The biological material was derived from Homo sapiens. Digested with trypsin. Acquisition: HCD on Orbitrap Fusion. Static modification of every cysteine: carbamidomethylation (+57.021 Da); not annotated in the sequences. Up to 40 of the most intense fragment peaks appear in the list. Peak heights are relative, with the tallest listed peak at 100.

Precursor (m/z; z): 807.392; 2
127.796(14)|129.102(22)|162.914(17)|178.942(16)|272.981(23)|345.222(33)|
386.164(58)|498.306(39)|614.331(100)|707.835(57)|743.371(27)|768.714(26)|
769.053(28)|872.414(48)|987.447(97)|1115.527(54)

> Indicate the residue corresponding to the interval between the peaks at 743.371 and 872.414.
The gap is 129.043, which matches glutamate (E), residue mass 129.043.

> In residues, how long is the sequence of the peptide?
It contains 15 residues.

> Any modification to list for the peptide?
No, nothing to report.

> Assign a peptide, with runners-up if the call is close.
#1 AAQDIKDEEPGDLGR	99%

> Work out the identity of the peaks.
y_3 (345.222), y_6 (614.331), y_7 (743.371), y_8 (872.414), y_9 (987.447), y_10 (1115.527), b_4 (386.164)

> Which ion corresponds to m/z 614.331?
m/z 614.331 is y_6: the last 6 residues (PGDLGR), charge 1+.

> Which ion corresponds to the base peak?
Identity of m/z 614.331: y_6 - the last 6 residues (PGDLGR), charge 1+.

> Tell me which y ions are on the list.
y3, y6, y7, y8, y9 and y10.